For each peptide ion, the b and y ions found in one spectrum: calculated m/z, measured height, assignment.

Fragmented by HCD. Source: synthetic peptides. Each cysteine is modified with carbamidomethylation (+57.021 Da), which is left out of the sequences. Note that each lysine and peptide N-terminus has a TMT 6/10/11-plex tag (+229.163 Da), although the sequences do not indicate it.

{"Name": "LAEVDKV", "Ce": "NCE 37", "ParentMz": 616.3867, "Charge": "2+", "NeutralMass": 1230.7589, "peak_list": [[343.254,54,"b1"],[414.291,30,"b2"],[475.344,100,"y2"],[543.334,43,"b3"],[557.847,26,"b6^2"],[590.371,18,"y3"],[642.402,23,"b4"],[689.440,18,"y4"],[757.429,70,"b5"],[818.482,18,"y5"],[889.519,48,"y6"]]}

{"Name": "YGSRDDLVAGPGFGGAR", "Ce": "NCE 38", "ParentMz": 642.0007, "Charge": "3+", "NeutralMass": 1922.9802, "peak_list": [[175.119,20,"y1"],[303.178,1,"y3"],[331.174,11,"y7^2"],[347.198,5,"b4^2"],[359.685,2,"y8^2"],[360.199,7,"y4"],[393.234,4,"b1"],[404.711,19,"b5^2"],[450.255,2,"b2"],[462.225,100,"b6^2"],[507.267,5,"y5"],[518.767,14,"b7^2"],[537.287,5,"b3"],[564.289,11,"y6"],[568.301,12,"b8^2"],[603.819,10,"b9^2"],[632.330,19,"b10^2"],[661.342,16,"y7"],[680.857,2,"b11^2"],[709.367,21,"b12^2"],[718.363,25,"y8"],[782.901,4,"b13^2"],[789.400,35,"y9"],[811.412,5,"b14^2"],[839.923,7,"b15^2"],[875.442,9,"b16^2"],[888.469,12,"y10"],[923.442,4,"b6"],[1001.553,31,"y11"],[1036.526,2,"b7"],[1116.580,6,"y12"],[1135.594,1,"b8"],[1206.632,1,"b9"],[1231.607,2,"y13"],[1263.653,2,"b10"]]}

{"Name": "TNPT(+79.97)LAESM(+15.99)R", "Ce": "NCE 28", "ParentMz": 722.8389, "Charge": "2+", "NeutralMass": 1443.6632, "peak_list": [[175.119,2,"y1"],[331.218,2,"b1"],[409.186,2,"y3"],[445.261,6,"b2"],[722.350,3,"y6"],[723.328,100,"b4"]]}

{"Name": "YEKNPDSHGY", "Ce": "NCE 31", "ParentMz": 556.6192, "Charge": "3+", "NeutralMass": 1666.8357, "peak_list": [[182.081,3,"y1"],[239.103,5,"y2"],[376.162,7,"y3"],[393.234,1,"b1"],[440.271,3,"b3^2"],[463.194,10,"y4"],[497.292,19,"b4^2"],[522.276,1,"b2"],[545.818,2,"b5^2"],[603.332,100,"b6^2"],[646.848,89,"b7^2"],[675.273,2,"y6"],[715.377,9,"b8^2"],[743.888,1,"b9^2"]]}

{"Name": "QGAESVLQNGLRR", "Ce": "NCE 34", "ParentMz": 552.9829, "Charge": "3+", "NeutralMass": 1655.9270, "peak_list": [[175.119,100,"y1"],[521.809,100,"y9^2"],[615.330,50,"b4"],[650.360,50,"y12^2"],[702.362,100,"b5"],[741.915,100,"b12^2"],[801.430,100,"b6"]]}

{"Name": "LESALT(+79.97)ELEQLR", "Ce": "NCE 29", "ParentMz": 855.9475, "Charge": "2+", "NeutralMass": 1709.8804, "peak_list": [[175.119,58,"y1"],[343.254,64,"b1"],[416.262,53,"y3"],[472.297,65,"b2"],[545.304,39,"y4"],[559.329,26,"b3"],[630.366,36,"b4"],[658.388,46,"y5"],[743.450,34,"b5"],[787.431,100,"y6"],[1166.591,18,"b8"],[1239.598,26,"y10"],[1295.633,23,"b9"],[1536.776,14,"b11"]]}

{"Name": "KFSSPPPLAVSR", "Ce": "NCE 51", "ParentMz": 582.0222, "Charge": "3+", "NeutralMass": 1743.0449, "peak_list": [[175.119,68,"y1"],[262.151,16,"y2"],[294.218,30,"b1^2"],[321.700,4,"y6^2"],[361.219,9,"y3"],[367.752,22,"b2^2"],[370.227,4,"y7^2"],[411.268,49,"b3^2"],[432.257,18,"y4"],[454.784,100,"b4^2"],[503.310,6,"b5^2"],[545.341,13,"y5"],[551.837,2,"b6^2"],[587.428,19,"b1"],[600.363,1,"b7^2"],[642.393,33,"y6"],[734.497,4,"b2"],[739.446,16,"y7"],[821.529,5,"b3"],[836.499,11,"y8"],[908.561,2,"b4"],[923.531,2,"y9"],[1010.563,2,"y10"],[1157.631,2,"y11"]]}

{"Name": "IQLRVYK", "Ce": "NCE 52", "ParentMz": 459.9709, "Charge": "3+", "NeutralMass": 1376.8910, "peak_list": [[343.254,100,"b1"],[370.753,9,"b4^2"],[376.276,44,"y1"],[471.313,77,"b2"],[539.339,30,"y2"],[584.397,14,"b3"],[638.407,10,"y3"]]}

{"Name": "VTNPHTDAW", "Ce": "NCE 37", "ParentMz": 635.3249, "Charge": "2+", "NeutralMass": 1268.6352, "peak_list": [[205.097,4,"y1"],[276.134,3,"y2"],[329.239,6,"b1"],[389.724,9,"b5^2"],[430.286,11,"b2"],[440.248,11,"b6^2"],[497.761,37,"b7^2"],[533.280,8,"b8^2"],[544.329,100,"b3"],[629.268,2,"y5"],[641.382,10,"b4"],[726.321,3,"y6"],[778.441,5,"b5"]]}

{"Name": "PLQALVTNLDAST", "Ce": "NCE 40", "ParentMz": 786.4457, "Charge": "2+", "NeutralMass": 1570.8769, "peak_list": [[120.066,4,"y1"],[207.098,5,"y2"],[440.307,15,"b2"],[568.366,42,"b3"],[639.403,100,"b4"],[752.487,100,"b5"],[851.555,37,"b6"],[952.603,10,"b7"],[1066.646,9,"b8"],[1294.757,3,"b10"]]}

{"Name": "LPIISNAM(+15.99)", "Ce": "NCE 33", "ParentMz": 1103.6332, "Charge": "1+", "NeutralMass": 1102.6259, "peak_list": [[166.053,3,"y1"],[237.090,7,"y2"],[343.254,100,"b1"],[351.133,2,"y3"],[438.165,6,"y4"],[440.307,15,"b2"],[551.249,4,"y5"],[553.391,64,"b3"],[666.475,57,"b4"],[753.507,22,"b5"],[761.386,18,"y7"],[867.550,27,"b6"],[938.587,21,"b7"]]}

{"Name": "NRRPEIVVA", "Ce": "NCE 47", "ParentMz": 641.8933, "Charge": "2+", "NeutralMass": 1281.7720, "peak_list": [[189.123,13,"y2"],[344.213,15,"b1"],[377.238,8,"b4^2"],[441.759,100,"b5^2"],[498.301,15,"b6^2"],[500.314,15,"b2"],[547.835,11,"b7^2"],[597.369,15,"b8^2"],[783.472,8,"y7"],[882.511,2,"b5"],[995.595,2,"b6"]]}

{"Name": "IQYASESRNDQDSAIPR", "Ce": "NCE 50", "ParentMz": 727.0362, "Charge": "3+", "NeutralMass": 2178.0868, "peak_list": [[175.119,98,"y1"],[272.172,84,"y2"],[343.254,74,"b1"],[385.256,10,"y3"],[456.293,7,"y4"],[471.313,100,"b2"],[543.325,61,"y5"],[582.814,2,"b8^2"],[634.376,47,"b3"],[658.352,7,"y6"],[697.349,8,"b10^2"],[705.413,26,"b4"],[786.410,10,"y7"],[792.445,15,"b5"],[818.892,4,"b12^2"],[901.437,4,"y8"],[921.488,8,"b6"],[1015.480,6,"y9"]]}

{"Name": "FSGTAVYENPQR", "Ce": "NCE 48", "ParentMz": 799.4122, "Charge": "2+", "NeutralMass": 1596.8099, "peak_list": [[175.119,80,"y1"],[303.178,5,"y2"],[377.239,42,"b1"],[400.230,44,"y3"],[464.271,23,"b2"],[514.273,32,"y4"],[521.292,24,"b3"],[622.340,76,"b4"],[643.316,4,"y5"],[693.377,100,"b5"],[792.445,44,"b6"],[806.379,4,"y6"],[905.448,2,"y7"],[955.509,8,"b7"],[976.485,4,"y8"],[1084.551,2,"b8"],[1134.554,3,"y10"],[1221.586,4,"y11"]]}